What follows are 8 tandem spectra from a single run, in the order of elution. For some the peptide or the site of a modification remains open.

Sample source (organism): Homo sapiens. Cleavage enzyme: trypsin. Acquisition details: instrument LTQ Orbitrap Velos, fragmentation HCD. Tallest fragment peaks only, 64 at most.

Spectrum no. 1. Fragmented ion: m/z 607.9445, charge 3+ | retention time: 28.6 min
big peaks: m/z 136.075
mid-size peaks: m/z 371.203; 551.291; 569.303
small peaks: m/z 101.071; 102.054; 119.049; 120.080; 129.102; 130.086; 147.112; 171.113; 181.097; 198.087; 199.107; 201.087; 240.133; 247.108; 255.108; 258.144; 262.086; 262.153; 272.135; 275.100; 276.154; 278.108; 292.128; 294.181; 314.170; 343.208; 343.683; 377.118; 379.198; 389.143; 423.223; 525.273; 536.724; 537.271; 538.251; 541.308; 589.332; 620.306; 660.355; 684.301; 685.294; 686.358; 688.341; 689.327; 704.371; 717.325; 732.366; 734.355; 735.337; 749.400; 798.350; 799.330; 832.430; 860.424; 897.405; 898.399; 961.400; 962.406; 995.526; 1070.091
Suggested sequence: DRVPTYQYNM[+15.9949]NFEK at M+1
P(correct): 35%
Other possibilities: DRVPTYQYN[+0.9840]M[+15.9949]NFEK (prob. 30%); DRVPTYQYNM[+15.9949]N[+0.9840]FEK (prob. 25%)
Peak annotations (best match):
136.075: imm(Y)
569.303: b5
551.291: b5-H2O
371.203: b3
704.371: a6
732.366: b6
101.071: imm(Q)
541.308: a5
147.112: y1
860.424: b7
272.135: b2
129.102: y1-H2O
423.223: y3
255.108: b2-NH3
120.080: imm(F)
343.208: a3
832.430: a7
258.144: y2-H2O
181.097: internal PT-H2O
276.154: y2
962.406: y7+i
130.086: y1-NH3
798.350: y6
292.128: internal YQ
897.405: y7-CH4SO
262.086: internal NM[+15.9949]
961.400: y7
684.301: y5
171.113: internal PT-CO
537.271: y4
620.306: y5-CH4SO
199.107: internal PT
536.724: y8-NH3(2+)
102.054: imm(E)

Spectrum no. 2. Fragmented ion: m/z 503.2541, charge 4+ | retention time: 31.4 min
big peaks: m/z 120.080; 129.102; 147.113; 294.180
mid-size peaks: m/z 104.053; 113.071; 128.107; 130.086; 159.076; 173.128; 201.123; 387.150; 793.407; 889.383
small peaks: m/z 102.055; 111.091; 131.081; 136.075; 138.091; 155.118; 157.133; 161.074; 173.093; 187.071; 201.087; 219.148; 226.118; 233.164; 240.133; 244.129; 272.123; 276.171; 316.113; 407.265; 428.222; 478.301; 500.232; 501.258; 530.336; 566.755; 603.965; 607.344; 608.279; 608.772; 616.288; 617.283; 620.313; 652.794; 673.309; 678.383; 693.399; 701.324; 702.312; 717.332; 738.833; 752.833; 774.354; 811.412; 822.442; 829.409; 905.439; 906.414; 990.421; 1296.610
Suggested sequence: VTGMGVRN[+0.9840]GTDKDAEALFK
P(correct): 90%
Share of listed intensity explained: 68%
Order taken from the database: V1-T2, G3-M4, G5-K12
Peak annotations:
129.102: y1-H2O
120.080: imm(F)
294.180: y2
147.113: y1
173.128: a2
130.086: y1-NH3
793.407: y7
104.053: imm(M)
159.076: internal TG
201.123: b2
387.150: internal DAEA
678.383: y6
811.412: y15(2+)
131.081: internal TG-CO
478.301: y4
201.087: internal AE
316.113: internal DAE
272.123: internal AEA
407.265: y3
603.965: y17(3+)
102.055: imm(E)
428.222: internal GVRN[+0.9840]
607.344: y5
905.439: y17(2+)
244.129: internal DK
276.171: y2-H2O
187.071: internal DA
240.133: b3-H2O
173.093: internal AE-CO

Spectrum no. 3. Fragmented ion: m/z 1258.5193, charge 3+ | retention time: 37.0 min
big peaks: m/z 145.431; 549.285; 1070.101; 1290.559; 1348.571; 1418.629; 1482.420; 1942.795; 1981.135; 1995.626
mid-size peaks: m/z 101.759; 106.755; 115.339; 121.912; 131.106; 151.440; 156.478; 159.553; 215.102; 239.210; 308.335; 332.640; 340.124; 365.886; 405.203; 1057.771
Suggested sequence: VDVDEYDENKFVDEEDGGDGQAGPDEGEVDSC[+57.0215]LR[+14.0157]
P(correct): 15%
Other possibilities: VDVDEYDENKFVDEEDGGDGQAGPDEGEVD[+14.0157]SC[+57.0215]LR (prob. 5%); VDVDEYDENKFVDEEDGGDGQAGPD[+14.0157]EGEVDSC[+57.0215]LR (prob. 5%)
The fragments leave the site open.
Peak annotations (best match):
549.285: y4
1290.559: y11
1418.629: y13
215.102: b2

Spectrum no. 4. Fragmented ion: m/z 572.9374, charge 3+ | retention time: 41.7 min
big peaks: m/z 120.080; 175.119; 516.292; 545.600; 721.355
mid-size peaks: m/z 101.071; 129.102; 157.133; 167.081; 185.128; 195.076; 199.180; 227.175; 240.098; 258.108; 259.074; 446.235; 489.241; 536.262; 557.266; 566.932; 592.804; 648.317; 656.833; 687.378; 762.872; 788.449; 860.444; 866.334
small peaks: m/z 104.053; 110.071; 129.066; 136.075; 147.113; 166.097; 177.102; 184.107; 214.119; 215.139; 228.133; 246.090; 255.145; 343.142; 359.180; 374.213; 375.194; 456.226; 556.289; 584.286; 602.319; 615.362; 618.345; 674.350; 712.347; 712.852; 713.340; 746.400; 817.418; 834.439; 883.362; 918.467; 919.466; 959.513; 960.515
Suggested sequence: unassigned

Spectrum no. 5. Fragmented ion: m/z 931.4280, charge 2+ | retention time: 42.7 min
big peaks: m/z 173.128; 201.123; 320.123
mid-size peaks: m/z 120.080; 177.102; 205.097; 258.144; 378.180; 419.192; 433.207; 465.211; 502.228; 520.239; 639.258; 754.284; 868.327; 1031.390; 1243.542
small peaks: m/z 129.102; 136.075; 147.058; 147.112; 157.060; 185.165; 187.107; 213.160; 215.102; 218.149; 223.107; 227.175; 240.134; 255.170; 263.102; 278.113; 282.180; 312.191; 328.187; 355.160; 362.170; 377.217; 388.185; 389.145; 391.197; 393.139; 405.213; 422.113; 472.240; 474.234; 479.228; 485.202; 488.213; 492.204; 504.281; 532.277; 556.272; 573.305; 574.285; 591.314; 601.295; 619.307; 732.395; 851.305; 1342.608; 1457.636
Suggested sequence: SLGFDVIVYNDC[+71.0371]SC[+57.0215]AK
P(correct): 90%
Share of listed intensity explained: 85%
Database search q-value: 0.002
Order taken from the database: S1-L2
Peak annotations:
173.128: a2
201.123: b2
320.123: internal GFD
258.144: b3
639.258: y5
868.327: y7
1243.542: y10
120.080: imm(F)
465.211: y4
754.284: y6
177.102: internal GF-CO
378.180: y3
1031.390: y8
502.228: b5-H2O
520.239: b5
433.207: internal LGFD
419.192: internal GFDV
205.097: internal GF
377.217: a4
601.295: b6-H2O
187.107: internal DV-CO
263.102: internal FD
213.160: internal VI
619.307: b6
328.187: internal DVI
393.139: internal YND
591.314: a6
215.102: internal DV
185.165: internal VI-CO
218.149: y2
1342.608: y11
1457.636: y12
362.170: internal FDV
136.075: imm(Y)
492.204: internal VYND
851.305: y7-NH3
147.112: y1
405.213: b4
240.134: b3-H2O
422.113: internal C[+71.0371]SC[+57.0215]
129.102: y1-H2O
278.113: internal YN
732.395: b7

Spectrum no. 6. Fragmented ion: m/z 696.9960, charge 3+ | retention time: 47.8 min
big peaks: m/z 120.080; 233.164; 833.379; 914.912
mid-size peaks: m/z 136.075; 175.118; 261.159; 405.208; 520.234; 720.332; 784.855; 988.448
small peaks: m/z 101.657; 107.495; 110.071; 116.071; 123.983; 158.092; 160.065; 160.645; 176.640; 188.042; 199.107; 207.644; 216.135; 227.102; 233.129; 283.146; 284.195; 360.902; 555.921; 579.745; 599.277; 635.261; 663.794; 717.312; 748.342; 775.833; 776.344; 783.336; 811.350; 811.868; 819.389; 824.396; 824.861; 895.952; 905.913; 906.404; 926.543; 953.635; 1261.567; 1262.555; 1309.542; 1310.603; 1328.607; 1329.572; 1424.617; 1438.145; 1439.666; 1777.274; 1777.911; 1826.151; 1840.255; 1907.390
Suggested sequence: IFYPEIEEVQALDDTER plus a sodium ion in place of a proton (+21.982 Da), site not determined
P(correct): 90%
Peak annotations:
833.379: y14(2+)
233.164: a2
120.080: imm(F)
914.912: y15(2+)
136.075: imm(Y)
261.159: b2
175.118: y1
405.208: y3
720.332: y12(2+)
784.855: y13(2+)
520.234: y4
988.448: y16(2+)
227.102: internal PE
199.107: internal PE-CO
819.389: y7
635.261: y5
906.404: y15-NH3(2+)
599.277: y10(2+)
776.344: y13-NH3(2+)
748.342: y6
1309.542: y11-NH3
824.861: y14-NH3(2+)
905.913: y15-H2O(2+)
555.921: y14(3+)
663.794: y11(2+)
1439.666: y12
158.092: y1-NH3

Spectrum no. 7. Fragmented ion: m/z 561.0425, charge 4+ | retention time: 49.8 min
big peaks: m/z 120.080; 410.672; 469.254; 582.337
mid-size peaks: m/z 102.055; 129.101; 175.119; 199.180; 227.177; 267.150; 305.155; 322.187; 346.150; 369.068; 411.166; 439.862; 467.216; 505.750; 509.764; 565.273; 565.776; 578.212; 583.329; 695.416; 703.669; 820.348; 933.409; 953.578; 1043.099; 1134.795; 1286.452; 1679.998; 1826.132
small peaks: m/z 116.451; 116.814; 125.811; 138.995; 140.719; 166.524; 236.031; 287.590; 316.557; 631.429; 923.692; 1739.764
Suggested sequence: C[+57.0215]HE[+14.0157]HIEILTVNGELLFFR
P(correct): 85%
Share of listed intensity explained: 58%
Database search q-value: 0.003
Order taken from the database: C1-H4, L8-E13
Peak annotations:
582.337: y4
469.254: y3
410.672: b6(2+)
120.080: imm(F)
175.119: y1
820.348: b6
102.055: imm(E)
695.416: y5
467.216: b7(2+)
199.180: internal IL-CO
565.273: b9-H2O(2+)
227.177: internal IL
578.212: b4
933.409: b7
322.187: y2
346.150: b5(2+)

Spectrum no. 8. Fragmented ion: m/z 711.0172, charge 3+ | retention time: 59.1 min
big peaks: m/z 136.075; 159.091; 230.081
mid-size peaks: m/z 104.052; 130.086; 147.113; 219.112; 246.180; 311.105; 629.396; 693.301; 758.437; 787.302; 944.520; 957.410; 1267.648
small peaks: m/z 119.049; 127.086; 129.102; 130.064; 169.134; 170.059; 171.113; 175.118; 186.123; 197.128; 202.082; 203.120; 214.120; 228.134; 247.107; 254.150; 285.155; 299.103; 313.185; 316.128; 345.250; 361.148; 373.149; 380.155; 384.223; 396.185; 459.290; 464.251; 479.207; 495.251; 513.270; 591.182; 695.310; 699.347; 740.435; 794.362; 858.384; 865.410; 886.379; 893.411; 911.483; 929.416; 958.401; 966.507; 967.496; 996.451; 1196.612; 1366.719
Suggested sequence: unknown